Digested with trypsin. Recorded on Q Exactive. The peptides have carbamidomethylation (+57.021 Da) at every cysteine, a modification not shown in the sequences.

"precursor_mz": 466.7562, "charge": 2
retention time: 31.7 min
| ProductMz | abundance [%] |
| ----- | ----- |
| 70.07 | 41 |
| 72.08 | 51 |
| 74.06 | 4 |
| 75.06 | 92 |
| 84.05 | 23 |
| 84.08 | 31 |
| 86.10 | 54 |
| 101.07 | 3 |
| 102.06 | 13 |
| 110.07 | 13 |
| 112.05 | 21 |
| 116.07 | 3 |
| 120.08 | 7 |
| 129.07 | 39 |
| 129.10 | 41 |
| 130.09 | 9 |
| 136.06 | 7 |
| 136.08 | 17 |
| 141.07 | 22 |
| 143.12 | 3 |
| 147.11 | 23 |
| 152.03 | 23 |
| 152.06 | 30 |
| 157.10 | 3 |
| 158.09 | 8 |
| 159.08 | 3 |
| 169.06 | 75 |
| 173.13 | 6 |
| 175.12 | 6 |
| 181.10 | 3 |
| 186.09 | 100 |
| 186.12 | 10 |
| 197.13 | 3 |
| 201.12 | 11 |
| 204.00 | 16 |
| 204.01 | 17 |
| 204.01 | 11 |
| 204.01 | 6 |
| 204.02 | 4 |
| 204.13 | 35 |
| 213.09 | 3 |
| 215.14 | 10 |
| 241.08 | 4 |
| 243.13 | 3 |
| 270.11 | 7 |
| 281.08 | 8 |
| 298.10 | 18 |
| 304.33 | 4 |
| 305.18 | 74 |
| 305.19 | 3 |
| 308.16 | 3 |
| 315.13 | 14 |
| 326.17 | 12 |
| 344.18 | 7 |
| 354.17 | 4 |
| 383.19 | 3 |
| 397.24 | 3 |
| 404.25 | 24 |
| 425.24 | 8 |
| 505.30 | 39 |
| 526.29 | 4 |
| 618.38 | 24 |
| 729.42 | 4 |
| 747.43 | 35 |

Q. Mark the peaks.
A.
147.11 → y1 +K
204.13 → y2 +G
305.18 → y3 +T
404.25 → y4 +V
505.30 → y5 +T
618.38 → y6 +L
747.43 → y7 +E
186.09 → b2 +GQ
315.13 → b3 +E
129.10 → y1-H2O
130.09 → y1-NH3
186.12 → y2-H2O
729.42 → y7-H2O
169.06 → b2-NH3
298.10 → b3-NH3
158.09 → a2
141.07 → internal TG-H2O
159.08 → internal TG
173.13 → internal TV-CO
197.13 → internal LT-H2O
201.12 → internal TV
215.14 → internal LT
243.13 → internal EL
326.17 → internal ELT-H2O
344.18 → internal ELT
72.08 → immonium V
74.06 → immonium T
84.05 → immonium E-H2O
84.08 → immonium K-NH3
86.10 → immonium L/I
101.07 → immonium Q
102.06 → immonium E

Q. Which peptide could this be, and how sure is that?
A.
1) GQELTVTGK - 99%

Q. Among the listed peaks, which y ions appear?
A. y1, y2, y3, y4, y5, y6 and y7.

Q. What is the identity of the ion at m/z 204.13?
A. Ion y2 is the peak at m/z 204.13: the last 2 residues (GK), charge 1+.

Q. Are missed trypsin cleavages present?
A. None were missed.

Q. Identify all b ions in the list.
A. b2 and b3.